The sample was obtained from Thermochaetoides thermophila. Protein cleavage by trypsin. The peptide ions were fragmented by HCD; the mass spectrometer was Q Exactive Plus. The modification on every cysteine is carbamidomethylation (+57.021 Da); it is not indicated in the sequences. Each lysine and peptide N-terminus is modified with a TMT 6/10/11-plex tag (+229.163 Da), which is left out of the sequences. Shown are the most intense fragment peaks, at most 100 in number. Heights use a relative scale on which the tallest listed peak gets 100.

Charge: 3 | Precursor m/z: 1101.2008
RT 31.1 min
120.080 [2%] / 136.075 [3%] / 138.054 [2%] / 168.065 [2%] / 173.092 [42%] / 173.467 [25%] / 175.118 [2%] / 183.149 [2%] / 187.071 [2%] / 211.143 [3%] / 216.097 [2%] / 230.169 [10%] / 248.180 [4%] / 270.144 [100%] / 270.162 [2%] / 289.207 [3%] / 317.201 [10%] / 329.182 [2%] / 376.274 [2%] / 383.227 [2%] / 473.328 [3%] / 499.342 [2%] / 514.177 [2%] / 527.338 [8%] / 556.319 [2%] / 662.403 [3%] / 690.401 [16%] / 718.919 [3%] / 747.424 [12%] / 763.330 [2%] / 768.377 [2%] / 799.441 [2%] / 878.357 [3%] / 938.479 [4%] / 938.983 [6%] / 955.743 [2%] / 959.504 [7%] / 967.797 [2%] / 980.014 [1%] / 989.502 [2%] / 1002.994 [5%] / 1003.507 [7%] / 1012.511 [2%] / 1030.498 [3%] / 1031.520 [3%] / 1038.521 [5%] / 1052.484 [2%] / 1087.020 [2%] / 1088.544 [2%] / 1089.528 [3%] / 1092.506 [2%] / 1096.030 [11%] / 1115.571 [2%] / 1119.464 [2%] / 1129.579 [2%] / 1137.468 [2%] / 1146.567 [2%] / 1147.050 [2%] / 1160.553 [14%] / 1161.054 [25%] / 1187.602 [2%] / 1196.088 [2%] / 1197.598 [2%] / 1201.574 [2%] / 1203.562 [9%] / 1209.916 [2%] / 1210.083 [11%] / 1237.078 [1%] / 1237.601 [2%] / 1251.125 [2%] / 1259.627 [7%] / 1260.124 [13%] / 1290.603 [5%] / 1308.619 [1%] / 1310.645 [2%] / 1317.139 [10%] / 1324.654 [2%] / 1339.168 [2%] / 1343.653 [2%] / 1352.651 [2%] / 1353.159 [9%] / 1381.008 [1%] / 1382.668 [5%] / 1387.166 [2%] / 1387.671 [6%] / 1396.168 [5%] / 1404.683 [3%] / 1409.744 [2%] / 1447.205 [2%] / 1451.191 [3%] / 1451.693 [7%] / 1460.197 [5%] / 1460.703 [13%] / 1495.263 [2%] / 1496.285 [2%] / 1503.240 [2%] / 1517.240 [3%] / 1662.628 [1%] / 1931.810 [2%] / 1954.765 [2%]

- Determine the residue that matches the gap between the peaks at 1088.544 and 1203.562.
  The gap is 115.018, which matches aspartate (D), residue mass 115.027.

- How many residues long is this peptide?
  27 residues long.

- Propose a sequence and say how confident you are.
  SPLYGPDEDSPMKEADEVVDASQLPPG (prob. 90%)

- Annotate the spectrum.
  y3 270.14
y2 173.09
b17++ M+1 1161.05
b4 690.40
b17++ 1160.55
b23++ M+1 1460.70
b19++ M+1 1260.12
b5 747.42
b18++ 1210.08
b16++ 1096.03
whole tag 230.17
b20++ 1317.14
b1 317.20
b9 1203.56
b3 527.34
b19++ 1259.63
b7 959.50
b23-NH3++ 1451.69
b13++ M+1 938.98
b11 1387.67
b23++ 1460.20
b14++ 1002.99
b10 1290.60
b22++ 1396.17
b15++ 1038.52
b13++ 938.48
a4 662.40
int PL 211.14
b23-H2O++ 1451.19
a1 289.21
Y immonium 136.08
b22-H2O++ 1387.17
b21++ 1352.65
y4 383.23
int AD 187.07
b19-NH3++ 1251.13
int SQ 216.10
int SQL 329.18
b18-NH3++ 1201.57
b16-H2O++ 1087.02
a3 499.34
b8 1088.54
b21-H2O++ 1343.65
int PL-CO 183.15
b20-NH3++ 1308.62
Looks chimeric with: STDDDDSTAPMSLFDLSR [z=2] - y1 175.12, b5 763.33, b6 878.36, b9 1137.47, y12 1324.65